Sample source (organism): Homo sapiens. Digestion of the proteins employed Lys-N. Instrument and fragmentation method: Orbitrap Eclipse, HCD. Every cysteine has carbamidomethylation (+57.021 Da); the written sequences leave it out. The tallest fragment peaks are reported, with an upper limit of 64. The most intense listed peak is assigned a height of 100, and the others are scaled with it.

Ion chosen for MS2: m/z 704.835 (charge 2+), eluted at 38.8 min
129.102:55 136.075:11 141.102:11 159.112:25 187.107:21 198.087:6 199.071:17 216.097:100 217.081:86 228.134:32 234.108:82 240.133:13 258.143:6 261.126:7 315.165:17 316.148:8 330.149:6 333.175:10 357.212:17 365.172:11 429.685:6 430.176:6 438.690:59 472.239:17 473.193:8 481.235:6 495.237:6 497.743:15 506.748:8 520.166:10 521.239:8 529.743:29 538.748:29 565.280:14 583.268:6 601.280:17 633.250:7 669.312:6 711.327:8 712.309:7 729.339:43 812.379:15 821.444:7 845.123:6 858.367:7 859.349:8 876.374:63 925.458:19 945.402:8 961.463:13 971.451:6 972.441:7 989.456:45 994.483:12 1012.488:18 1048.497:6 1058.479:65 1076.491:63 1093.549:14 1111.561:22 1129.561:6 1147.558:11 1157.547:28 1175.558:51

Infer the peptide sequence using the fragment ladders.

Precursor record: m/z 704.835 | charge 2+ | neutral mass 1407.655 Da.

For the b series, read from the N-terminus and start from a proton (1.007):
b2 258.143: +257.136 = a gap consistent with A + W, or E + K, or R + T
b3 357.212: +99.069 = V
b4 472.239: +115.027 = D
b5 601.280: +129.041 = E
b6 729.339: +128.059 = Q
b7 876.374: +147.035 = M(+15.99)
b8 989.456: +113.082 = L/I
b9 1076.491: +87.035 = S
b10 1175.558: +99.067 = V
Spacing between the final b ion and MH+ minus water: 215.09 = a gap consistent with N + T, or Q + S

The steps fix {257.136}VDEQM[Oxidation]LSV{215.09}, where a mass stands for residues that they leave open. Mass does not tell L from I, so L stands for either.

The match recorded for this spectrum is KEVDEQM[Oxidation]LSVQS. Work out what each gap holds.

Gap 257.136 -> KE (257.138)
Gap 215.09 -> QS (215.091)
Whole peptide: calculated 1407.655 Da, measured 1407.655.

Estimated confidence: 0.99
Assigned peaks:
- y2, 234.11
- y3, 333.18
- b2, 258.14
- b3, 357.21
- b4, 472.24
- b5, 601.28
- b6, 729.34
- b6++, 365.17
- b7, 876.37
- b7++, 438.69
- b8, 989.46
- b8++, 495.24
- b9, 1076.49
- b9++, 538.75
- b10, 1175.56
- y2-H2O, 216.10
- y2-NH3, 217.08
- y3-H2O, 315.17
- y3-NH3, 316.15
- b2-H2O, 240.13
- b5-H2O, 583.27
- b6-H2O, 711.33
- b6-NH3, 712.31
- b7-CH4SO, 812.38
- b7-H2O, 858.37
- b7-NH3, 859.35
- b7-H2O++, 429.69
- b7-NH3++, 430.18
- b8-CH4SO, 925.46
- b8-H2O, 971.45
- b9-CH4SO, 1012.49
- b9-H2O, 1058.48
- b9-H2O++, 529.74
- b10-CH4SO, 1111.56
- b10-H2O, 1157.55
- a8, 961.46
- a9, 1048.50
- a10, 1147.56
- internal SV-CO, 159.11
- internal SV, 187.11
- internal VQ, 228.13
- internal M[Oxidation]L, 261.13
- internal DEQM[Oxidation], 520.17